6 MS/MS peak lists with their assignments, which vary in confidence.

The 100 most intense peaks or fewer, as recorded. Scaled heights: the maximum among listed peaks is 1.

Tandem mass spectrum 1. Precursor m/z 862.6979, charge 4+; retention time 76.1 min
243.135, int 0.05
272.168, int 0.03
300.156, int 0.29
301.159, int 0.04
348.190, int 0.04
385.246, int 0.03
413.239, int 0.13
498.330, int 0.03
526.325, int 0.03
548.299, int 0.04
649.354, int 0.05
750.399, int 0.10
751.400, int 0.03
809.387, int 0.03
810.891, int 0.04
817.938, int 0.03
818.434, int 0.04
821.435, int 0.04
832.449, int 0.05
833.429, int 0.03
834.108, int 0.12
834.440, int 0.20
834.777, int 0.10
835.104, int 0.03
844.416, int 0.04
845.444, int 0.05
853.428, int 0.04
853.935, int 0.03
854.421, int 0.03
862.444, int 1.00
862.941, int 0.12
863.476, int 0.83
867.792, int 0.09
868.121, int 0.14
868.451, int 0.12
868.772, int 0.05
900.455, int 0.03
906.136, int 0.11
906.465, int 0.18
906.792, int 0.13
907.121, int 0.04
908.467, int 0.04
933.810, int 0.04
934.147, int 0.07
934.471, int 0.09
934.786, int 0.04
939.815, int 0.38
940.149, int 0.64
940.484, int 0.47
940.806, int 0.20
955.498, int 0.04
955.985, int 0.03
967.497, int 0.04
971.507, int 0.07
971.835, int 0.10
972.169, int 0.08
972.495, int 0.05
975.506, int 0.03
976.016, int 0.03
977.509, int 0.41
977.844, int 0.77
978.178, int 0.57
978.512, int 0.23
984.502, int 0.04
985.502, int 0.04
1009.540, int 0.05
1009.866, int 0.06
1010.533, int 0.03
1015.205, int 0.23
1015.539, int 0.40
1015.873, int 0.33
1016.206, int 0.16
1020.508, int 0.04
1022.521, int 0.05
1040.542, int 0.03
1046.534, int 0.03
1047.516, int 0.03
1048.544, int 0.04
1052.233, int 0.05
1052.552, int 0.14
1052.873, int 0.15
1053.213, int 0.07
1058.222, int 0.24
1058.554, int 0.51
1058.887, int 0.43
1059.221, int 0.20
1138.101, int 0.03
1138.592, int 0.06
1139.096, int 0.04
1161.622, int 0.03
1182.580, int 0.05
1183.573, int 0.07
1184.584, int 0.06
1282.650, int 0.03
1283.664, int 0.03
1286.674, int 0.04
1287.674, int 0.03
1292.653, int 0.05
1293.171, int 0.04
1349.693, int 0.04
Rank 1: GIEILTDMSRPVE(+57.02)LSDRETLLNSATTSLNSK
Match confidence: long shot, 35%
Could also be: GIEILTD(+57.02)MSRPVELSDRETLLNSATTSLNSK [long shot, 20%]; GIEILTDM(+57.02)SRPVELSDRETLLNSATTSLNSK [long shot, 10%]; GIEILTDMSRPVELSD(+57.02)RETLLNSATTSLNSK [long shot, 5%]
Localization is not certain.
Fragment ions (best match): b3+ 300.156, b4+ 413.239, y7+ 750.399, b25+++ 13C 934.147, y10+ 1022.521, y6+ 649.354, b3+ 13C 301.159, y3+ 348.190, y5+ 548.299, b17++ 985.502, y15++ 13C 818.434, b24++ 1349.693, y9+ 908.467, b25+++ 933.810, y8+ 821.435, b26+++ 967.497, y15++ 817.938, y7+ 13C 751.400, y18++ 975.506, a5+ 498.330, b5+ 526.325, y18++ 13C 976.016, a4+ 385.246

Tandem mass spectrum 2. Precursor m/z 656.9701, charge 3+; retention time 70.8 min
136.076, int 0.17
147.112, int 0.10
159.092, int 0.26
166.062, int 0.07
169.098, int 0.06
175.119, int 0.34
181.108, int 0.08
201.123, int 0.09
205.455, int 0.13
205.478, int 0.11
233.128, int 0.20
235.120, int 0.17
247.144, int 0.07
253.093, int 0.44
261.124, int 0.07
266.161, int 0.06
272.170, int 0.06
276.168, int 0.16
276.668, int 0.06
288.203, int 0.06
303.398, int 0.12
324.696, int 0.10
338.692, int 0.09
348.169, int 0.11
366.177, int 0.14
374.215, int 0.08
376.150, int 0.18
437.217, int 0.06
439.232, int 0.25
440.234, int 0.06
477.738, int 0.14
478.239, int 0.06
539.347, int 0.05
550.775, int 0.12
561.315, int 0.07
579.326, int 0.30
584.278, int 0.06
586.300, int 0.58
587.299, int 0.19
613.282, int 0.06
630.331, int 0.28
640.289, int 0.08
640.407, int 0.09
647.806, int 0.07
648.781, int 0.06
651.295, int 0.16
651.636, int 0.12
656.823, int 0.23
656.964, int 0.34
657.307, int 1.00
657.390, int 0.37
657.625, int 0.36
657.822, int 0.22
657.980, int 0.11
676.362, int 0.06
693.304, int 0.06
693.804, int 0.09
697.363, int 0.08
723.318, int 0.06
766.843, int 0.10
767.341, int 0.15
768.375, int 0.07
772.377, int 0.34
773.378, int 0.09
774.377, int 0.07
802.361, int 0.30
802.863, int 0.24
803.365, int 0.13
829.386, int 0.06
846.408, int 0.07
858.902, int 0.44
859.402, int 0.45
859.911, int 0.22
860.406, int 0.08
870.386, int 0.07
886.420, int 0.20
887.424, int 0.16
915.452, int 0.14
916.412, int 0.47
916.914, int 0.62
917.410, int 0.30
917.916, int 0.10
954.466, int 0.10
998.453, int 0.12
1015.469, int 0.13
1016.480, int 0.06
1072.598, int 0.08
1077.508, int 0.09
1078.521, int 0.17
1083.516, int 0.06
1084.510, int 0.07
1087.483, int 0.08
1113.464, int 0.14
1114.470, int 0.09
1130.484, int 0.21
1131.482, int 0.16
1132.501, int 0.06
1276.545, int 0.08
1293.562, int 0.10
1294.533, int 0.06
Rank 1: HDIAFVEFENDGQAGAAR plus a sodium ion in place of a proton (+21.982 Da), site not determined
Match confidence: very likely, 90%
Fragment ions: y17++ 13C 916.914, y17++ 916.412, y16++ 13C 859.402, b2+ 253.093, y16++ 858.902, p+++ 656.964, y1+ 175.119, y15++ 802.361, y17++ 13C2 917.410, y7+ 630.331, y15++ 13C 802.863, y16++ 13C2 859.911, p-NH3+++ 651.295, y8+ 767.341, b3+ 366.177, y15++ 13C2 803.365, b3-H2O+ 348.169, y17++ 13C3 917.916, y14++ 766.843, y13++ 13C 693.804, y16++ 13C3 860.406, y4+ 374.215, y13++ 693.304, b5+ 584.278, b4+ 437.217

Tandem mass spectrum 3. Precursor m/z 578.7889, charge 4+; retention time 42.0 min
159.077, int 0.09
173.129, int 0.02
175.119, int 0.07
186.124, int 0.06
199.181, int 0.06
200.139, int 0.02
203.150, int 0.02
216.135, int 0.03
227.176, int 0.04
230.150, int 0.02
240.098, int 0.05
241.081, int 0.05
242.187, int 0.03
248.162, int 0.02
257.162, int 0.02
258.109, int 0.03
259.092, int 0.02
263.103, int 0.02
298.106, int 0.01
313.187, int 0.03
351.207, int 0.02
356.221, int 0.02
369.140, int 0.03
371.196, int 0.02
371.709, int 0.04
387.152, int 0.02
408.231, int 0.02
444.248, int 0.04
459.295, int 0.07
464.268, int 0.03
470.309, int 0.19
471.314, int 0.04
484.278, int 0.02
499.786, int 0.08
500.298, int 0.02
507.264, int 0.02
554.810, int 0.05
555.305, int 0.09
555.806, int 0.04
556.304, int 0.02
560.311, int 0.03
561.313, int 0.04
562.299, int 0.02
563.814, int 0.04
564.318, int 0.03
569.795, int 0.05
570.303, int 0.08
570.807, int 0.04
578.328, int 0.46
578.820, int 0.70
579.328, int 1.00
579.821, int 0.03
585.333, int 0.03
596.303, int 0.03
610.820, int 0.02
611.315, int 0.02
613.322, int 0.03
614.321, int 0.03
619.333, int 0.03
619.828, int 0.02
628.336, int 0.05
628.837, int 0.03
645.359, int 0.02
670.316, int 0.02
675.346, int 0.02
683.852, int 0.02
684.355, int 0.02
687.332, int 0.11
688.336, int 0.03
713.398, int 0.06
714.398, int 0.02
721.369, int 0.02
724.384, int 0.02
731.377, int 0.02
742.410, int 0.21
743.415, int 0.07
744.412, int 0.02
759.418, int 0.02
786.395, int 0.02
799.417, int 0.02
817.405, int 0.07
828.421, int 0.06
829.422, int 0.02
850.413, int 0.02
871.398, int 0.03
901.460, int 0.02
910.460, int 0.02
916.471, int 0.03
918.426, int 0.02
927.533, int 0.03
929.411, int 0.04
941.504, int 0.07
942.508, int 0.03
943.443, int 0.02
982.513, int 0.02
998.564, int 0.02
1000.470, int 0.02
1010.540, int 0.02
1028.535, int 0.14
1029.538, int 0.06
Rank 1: ILEQEEEE(+57.02)EQAGKPGEPSKK
Match confidence: likely, 65%
Could also be: ILEQEEEEE(+57.02)QAGKPGEPSKK [long shot, 5%]
Localization is not certain.
Fragment ions (best match): y7+ 742.410, y11-NH3++ 555.305, y10++ 499.786, y4+ 459.295, y7+ 13C 743.415, a2+ 199.181, y12++ 628.336, y11-H2O++ 554.810, y11++ 563.814, b2+ 227.176, y11-NH3++ 13C 555.806, y7++ 371.709, y9+ 927.533, b5+ 613.322, y12-H2O++ 619.333, y9++ 464.268, y12++ 13C 628.837, internal PGEPSK 596.303, b7+ 871.398, y11++ 13C 564.318, internal PSK 313.187, internal EQE-H2O 369.140, b5+ 13C 614.321, y13++ 721.369, y10+ 998.564, y7+ 13C2 744.412, y6+ 645.359, y11-NH3++ 13C2 556.304, internal AGK 257.162, b4+ 484.278, y15++ 850.413, b16-H2O++ 918.426, b3+ 356.221, internal EQE 387.152, internal LEQ 371.196, y4++ 230.150

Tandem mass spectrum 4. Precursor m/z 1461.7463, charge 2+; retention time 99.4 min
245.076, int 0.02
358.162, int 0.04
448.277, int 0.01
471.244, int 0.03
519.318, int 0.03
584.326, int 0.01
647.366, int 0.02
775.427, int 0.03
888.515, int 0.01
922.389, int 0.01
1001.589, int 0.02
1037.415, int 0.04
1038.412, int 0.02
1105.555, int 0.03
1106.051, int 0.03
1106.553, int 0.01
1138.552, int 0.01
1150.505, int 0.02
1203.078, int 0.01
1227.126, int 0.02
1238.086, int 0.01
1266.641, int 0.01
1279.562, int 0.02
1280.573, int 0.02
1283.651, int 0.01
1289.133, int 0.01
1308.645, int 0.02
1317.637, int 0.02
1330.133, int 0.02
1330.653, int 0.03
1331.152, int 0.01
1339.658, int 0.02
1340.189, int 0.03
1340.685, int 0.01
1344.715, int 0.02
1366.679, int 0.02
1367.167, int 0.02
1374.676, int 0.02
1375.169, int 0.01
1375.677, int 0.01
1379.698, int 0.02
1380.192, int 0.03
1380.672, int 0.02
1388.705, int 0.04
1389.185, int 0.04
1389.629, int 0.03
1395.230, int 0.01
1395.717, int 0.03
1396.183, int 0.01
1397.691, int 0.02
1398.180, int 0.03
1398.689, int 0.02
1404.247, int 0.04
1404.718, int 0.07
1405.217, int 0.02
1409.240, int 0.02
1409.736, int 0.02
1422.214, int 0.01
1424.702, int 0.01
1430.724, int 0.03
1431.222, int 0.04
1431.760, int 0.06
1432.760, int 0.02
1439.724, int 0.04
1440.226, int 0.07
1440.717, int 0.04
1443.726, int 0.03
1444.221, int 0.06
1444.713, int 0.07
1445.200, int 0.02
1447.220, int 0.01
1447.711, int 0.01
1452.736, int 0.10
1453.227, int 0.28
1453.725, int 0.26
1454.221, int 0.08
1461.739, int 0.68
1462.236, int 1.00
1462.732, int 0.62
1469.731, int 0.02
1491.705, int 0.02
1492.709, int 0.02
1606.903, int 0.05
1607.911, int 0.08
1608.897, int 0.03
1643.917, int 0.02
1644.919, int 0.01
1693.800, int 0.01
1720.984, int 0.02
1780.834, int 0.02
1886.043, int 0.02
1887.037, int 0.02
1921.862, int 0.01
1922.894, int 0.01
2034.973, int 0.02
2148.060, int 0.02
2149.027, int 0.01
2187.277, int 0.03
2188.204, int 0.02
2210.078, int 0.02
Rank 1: DELILEGNDIELVSNSAALIQQATTVK plus a potassium ion in place of a proton (+37.956 Da), site not determined
Match confidence: very likely, 90%
Fragment ions: p++ 13C 1462.236, p++ 1461.739, p++ 13C2 1462.732, p-NH3++ 1453.227, p-NH3++ 13C 1453.725, p-H2O++ 1452.736, p-NH3++ 13C2 1454.221, y14+ 1431.760, b9+ 1037.415, b3+ 358.162, y26++ 1404.247, y21++ 1105.555, y7+ 775.427, y21++ 13C 1106.051, b4+ 471.244, y5+ 519.318, y26-NH3++ 1395.717, y14+ 13C 1432.760, b11+ 1279.562, y18+ 1886.043, y18+ 13C 1887.037, b10+ 1150.505, b13+ 1491.705, b13+ 13C 1492.709, y6+ 647.366, b20+ 2148.060, b2+ 245.076, y9+ 1001.589, b19+ 2034.973, b11+ 13C 1280.573, y16+ 1643.917, y21+ 2210.078, b9+ 13C 1038.412, y8+ 888.515, y4+ 448.277, y16+ 13C 1644.919, b5+ 584.326, y26-H2O++ 1395.230, b18+ 1921.862, y21++ 13C2 1106.553

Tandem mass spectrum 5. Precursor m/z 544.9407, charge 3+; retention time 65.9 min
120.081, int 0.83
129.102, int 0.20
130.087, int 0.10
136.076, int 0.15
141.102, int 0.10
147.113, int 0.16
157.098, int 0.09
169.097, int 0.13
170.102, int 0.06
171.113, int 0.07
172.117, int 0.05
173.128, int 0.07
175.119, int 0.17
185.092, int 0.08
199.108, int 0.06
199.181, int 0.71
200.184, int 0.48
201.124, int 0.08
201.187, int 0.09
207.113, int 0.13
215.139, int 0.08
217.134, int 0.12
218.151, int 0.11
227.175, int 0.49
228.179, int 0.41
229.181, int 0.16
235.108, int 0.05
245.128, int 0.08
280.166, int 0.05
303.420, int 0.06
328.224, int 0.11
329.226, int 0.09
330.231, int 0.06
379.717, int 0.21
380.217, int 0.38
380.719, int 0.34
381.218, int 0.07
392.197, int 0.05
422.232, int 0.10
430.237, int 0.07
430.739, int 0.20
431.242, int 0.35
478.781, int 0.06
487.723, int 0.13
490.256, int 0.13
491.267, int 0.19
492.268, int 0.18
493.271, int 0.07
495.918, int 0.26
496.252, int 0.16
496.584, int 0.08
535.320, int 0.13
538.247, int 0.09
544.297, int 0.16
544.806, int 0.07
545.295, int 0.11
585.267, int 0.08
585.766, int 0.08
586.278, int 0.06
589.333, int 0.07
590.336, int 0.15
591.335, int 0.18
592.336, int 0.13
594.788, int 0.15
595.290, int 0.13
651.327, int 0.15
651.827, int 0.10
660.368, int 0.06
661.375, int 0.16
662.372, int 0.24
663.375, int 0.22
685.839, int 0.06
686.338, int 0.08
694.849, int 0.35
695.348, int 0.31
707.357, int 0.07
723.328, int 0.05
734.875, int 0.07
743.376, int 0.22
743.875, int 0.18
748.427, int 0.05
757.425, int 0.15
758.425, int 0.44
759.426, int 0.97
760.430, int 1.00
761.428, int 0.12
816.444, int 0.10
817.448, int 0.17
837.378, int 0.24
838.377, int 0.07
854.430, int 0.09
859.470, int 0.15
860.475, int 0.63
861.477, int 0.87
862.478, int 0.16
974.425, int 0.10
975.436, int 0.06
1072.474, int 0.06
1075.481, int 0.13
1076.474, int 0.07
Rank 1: FPSLLTHNENM(+31.99)VAK
Match confidence: very likely, 85%
Mods: dioxidation on M11
Fragment ions: F immonium 120.081, y12++ 694.849, y12++ 13C 695.348, y13+++ 495.918, y7+ 837.378, y13++ 743.376, y1-H2O+ 129.102, y13++ 13C 743.875, y1+ 147.113, y13+++ 13C 496.252, y10++ 594.788, y11++ 651.327, y9+ 1075.481, y10++ 13C 595.290, y8++ 487.723, a2+ 217.134, y2+ 218.151, internal LLT 328.224, y1-NH3+ 130.087, y8+ 974.425, y11++ 13C 651.827, y9++ 538.247, y2-NH3+ 201.124, y12-NH3++ 686.338, b2+ 245.128, y13+++ 13C2 496.584, y7+ 13C 838.377, y12-H2O++ 685.839, y8+ 13C 975.436, y10-NH3++ 586.278, y6+ 723.328

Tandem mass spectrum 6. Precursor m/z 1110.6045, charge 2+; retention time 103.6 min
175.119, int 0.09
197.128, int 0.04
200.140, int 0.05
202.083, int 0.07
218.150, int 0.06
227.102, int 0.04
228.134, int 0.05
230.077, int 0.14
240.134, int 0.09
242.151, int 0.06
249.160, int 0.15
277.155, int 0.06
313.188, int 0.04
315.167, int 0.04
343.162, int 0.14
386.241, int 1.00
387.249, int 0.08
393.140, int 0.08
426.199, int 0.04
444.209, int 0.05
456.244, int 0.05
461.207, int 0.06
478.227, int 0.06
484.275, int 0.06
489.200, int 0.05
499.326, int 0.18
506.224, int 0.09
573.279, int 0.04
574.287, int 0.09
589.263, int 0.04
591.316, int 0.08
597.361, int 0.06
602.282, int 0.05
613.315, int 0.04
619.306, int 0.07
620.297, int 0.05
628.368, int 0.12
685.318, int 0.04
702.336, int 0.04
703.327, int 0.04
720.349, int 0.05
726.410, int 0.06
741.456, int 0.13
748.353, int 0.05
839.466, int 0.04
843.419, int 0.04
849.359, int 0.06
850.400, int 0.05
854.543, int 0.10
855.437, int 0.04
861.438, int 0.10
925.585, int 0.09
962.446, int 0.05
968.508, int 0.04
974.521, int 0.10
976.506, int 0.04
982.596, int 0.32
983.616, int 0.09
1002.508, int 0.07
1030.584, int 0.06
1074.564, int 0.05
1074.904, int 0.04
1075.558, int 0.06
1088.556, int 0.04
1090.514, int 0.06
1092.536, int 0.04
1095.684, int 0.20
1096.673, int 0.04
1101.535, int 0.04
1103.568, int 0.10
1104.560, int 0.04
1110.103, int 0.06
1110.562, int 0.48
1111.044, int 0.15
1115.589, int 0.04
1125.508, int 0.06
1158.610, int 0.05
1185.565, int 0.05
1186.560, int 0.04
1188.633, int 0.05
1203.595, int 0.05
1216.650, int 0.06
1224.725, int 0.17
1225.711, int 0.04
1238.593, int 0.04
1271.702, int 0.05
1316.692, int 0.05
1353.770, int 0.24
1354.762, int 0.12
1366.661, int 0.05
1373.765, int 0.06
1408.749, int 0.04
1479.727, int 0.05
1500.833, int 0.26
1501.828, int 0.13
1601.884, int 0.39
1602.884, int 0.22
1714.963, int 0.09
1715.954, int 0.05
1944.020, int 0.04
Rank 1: LYN(+0.98)NITFEELGALLEIPAAK
Match confidence: very likely, 85%
Could also be: LYNN(+0.98)ITFEELGALLEIPAAK [long shot, 15%]
Localization is not certain.
Mods: deamidation on N3
Fragment ions (best match): y4+ 386.241, y15+ 1601.884, y10+ 982.596, y14+ 1500.833, y13+ 1353.770, y15+ 13C 1602.884, y11+ 1095.684, y5+ 499.326, y12+ 1224.725, a2+ 249.160, internal N(+0.98)N 230.077, internal N(+0.98)NI 343.162, y7+ 741.456, y14+ 13C 1501.828, y13+ 13C 1354.762, y6+ 628.368, y8+ 854.543, b4+ 506.224, y9+ 925.585, internal PAA 240.134, y16+ 1714.963, a5+ 591.316, internal YN(+0.98)N 393.140, b5+ 619.306, internal N(+0.98)N-CO 202.083, y2+ 218.150, internal LGA 242.151, b2+ 277.155, b9+ 1125.508, b6+ 720.349, b5-NH3+ 602.282, y16+ 13C 1715.954, b4-NH3+ 489.200, b12+ 1366.661, y2-H2O+ 200.140, internal N(+0.98)NIT 444.209, internal NI 228.134, b7-NH3+ 850.400, b13+ 1479.727, b6-H2O+ 702.336, y18+ 1944.020, b10+ 1238.593, b6-NH3+ 703.327

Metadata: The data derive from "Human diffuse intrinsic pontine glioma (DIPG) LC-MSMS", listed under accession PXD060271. organism=Homo sapiens. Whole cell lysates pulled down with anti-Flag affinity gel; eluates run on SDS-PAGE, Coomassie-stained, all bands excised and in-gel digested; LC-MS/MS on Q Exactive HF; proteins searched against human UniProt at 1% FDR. Proteins were proteolysed with trypsin. Acquisition details: instrument Q Exactive HF, fragmentation HCD.